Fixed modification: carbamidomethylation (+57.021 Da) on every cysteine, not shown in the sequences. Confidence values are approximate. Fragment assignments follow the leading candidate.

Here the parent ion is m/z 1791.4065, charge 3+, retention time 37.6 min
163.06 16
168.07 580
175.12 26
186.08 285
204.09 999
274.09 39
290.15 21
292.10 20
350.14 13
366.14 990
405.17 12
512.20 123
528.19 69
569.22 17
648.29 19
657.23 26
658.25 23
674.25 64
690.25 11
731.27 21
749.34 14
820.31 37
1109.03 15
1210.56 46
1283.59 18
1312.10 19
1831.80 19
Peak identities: HexNAc-2H2O (168.07), y1+ (175.12), HexNAc-H2O (186.08), HexNAc (204.09), NeuAc-H2O (274.09), y2+ (290.15), NeuAc (292.10), HexHexNAc (366.14), y3+ (405.17), HexHexNAcFuc (512.20), Hex2HexNAc (528.19), y6+ (648.29), HexHexNAcNeuAc (657.23), y7+ (749.34), Y0++ (1109.03), Y1++ (1210.56), Y1+Fuc++ (1283.59), Y2++ (1312.10)
Best candidate: SLGSGGSVSQLFSNFTGSVDDR plus an N-glycan near 3155 Da; its composition is open - 0.90
Measured neutral mass: 5371.198 Da

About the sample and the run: The proteins had been digested by trypsin. Dissociation method: HCD.